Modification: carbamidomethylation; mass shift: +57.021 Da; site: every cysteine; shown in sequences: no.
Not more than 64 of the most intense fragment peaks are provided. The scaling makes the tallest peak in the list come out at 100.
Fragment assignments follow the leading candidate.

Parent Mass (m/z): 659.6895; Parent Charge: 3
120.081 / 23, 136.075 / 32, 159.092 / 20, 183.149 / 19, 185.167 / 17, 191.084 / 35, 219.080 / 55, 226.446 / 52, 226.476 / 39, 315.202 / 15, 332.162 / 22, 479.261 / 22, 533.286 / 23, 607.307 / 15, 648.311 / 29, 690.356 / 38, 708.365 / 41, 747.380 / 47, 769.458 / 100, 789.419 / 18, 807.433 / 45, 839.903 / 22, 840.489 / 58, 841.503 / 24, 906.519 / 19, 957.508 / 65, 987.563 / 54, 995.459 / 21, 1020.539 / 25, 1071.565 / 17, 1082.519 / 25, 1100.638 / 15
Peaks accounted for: y4 533.286 | y5 648.311 | y6 747.380 | y8 957.508 | y8^2 479.261 | y9 1071.565 | b6 708.365 | b7 807.433 | b8 906.519 | b9 1020.539 | b6-18 690.356 | b7-18 789.419 | Imm-W 159.092
Putative peptide: HQIDLTVVNPLVDATWR, high
Molecular formula: C89H141N25O26 | Theoretical neutral mass: 1976.0480 Da | Matched intensity: 39% | Bonds covered: 7 of 16 | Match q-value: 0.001

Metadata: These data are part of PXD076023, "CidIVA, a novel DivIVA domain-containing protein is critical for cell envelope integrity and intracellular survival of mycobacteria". Recorded for this sample: organism: Mycobacterium smegmatis; material: cell lysate immunoprecipitate; treatment: anti-FLAG pull-down; time: 12 h growth. The digestion used trypsin. Spectra were recorded on orbitrap using HCD fragmentation.